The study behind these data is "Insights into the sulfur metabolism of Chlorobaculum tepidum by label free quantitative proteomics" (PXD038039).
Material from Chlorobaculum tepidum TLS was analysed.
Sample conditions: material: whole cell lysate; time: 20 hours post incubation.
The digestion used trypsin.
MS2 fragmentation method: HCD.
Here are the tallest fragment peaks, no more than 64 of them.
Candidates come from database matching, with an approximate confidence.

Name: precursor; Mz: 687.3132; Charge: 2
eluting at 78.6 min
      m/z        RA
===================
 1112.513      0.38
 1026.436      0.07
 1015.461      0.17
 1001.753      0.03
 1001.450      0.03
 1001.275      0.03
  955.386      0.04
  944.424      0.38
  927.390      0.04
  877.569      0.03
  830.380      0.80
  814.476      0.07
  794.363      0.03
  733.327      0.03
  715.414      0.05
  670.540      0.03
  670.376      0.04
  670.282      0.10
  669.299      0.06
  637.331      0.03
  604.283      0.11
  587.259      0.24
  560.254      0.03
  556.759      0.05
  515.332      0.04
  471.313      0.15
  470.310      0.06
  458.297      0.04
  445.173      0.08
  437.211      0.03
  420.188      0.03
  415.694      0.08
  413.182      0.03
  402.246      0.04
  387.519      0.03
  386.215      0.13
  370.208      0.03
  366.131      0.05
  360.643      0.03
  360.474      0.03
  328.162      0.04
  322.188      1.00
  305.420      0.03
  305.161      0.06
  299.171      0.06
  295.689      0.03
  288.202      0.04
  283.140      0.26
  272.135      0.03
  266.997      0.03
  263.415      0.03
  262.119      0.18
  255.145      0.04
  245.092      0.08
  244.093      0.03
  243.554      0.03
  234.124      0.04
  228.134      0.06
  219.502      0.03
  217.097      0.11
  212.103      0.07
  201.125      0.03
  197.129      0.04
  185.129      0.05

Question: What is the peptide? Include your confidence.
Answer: FNPANPEW(diox)PNR
Chance of being right: 0.90

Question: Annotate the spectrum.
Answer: 830.380 y6+, 944.424 y7+, 1112.513 y9+, 283.140 internal NPA, 587.259 y4-NH3+, 262.119 b2+, 1015.461 y8+, 386.215 y3+, 604.283 y4+, 245.092 b2-NH3+, 445.173 internal PEW(diox), 415.694 y6++, 212.103 internal NP, 556.759 y9++, 234.124 a2+, 927.390 y7-NH3+, 733.327 y5+, 413.182 b4-NH3+, 272.135 y2-NH3+

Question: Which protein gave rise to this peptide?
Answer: Transketolase (tkt, Q8KBB9), residues 68 to 78.

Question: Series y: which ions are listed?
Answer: y3, y4, y5, y6, y7, y8 and y9.

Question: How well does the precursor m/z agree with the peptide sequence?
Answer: Theoretical m/z 687.3153; mass error -3.0 ppm.

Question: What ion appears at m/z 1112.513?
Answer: m/z 1112.513 is labelled y9+, which refers to the last 9 residues (PANPEWPNR), charge 1+.